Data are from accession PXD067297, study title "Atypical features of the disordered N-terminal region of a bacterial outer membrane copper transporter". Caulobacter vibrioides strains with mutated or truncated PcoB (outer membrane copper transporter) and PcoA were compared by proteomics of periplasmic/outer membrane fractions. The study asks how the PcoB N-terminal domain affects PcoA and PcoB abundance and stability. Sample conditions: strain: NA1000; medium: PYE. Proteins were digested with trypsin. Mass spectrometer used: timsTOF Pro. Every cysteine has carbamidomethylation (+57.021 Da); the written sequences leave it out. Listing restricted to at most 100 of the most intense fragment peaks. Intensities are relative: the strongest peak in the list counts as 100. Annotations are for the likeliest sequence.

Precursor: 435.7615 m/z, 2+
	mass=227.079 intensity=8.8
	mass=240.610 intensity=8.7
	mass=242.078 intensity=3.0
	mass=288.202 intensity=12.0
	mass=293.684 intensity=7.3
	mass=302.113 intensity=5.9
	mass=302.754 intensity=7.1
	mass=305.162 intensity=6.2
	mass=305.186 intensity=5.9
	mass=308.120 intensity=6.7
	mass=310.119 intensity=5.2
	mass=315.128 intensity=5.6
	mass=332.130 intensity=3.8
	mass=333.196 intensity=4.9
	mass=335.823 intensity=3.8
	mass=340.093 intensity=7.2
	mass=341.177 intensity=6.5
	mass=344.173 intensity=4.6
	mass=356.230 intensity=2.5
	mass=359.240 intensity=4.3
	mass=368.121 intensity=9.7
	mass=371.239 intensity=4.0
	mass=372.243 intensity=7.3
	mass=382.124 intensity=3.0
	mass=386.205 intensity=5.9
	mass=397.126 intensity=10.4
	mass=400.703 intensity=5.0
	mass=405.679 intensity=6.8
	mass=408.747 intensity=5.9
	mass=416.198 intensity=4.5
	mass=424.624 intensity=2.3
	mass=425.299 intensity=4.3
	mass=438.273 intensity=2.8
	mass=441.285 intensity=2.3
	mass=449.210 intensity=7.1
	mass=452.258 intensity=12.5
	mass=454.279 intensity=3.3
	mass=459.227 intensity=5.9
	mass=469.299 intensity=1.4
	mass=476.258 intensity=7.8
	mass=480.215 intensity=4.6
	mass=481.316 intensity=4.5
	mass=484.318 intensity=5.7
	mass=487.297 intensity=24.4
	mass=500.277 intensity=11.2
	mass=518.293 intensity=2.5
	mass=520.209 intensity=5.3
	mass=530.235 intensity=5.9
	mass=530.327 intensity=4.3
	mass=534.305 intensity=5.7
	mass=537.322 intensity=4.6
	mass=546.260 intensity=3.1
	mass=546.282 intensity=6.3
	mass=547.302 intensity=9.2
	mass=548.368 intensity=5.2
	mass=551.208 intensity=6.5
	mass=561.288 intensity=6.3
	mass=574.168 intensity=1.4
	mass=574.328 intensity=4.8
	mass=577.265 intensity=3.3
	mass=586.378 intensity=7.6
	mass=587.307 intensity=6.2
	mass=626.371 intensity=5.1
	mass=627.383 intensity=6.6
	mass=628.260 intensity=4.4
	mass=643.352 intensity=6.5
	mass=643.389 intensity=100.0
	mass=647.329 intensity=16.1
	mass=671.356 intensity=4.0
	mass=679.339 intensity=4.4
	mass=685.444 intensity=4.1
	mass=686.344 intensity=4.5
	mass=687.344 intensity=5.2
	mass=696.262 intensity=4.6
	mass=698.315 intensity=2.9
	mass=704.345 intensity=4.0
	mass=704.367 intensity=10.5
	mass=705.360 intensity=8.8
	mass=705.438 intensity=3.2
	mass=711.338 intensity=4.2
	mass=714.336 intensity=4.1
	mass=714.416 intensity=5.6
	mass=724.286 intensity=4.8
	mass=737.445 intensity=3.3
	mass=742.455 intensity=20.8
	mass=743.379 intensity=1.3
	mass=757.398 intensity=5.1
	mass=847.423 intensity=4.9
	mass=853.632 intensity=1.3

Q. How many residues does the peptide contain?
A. It has 9 residues.

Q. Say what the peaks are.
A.
- 643.389: y6
- 487.297: y4
- 742.455: y7
- 288.202: y2
- 293.684: y5^2
- 626.371: y6-NH3
- 359.240: y3

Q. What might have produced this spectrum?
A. GAVGVQALR - 99%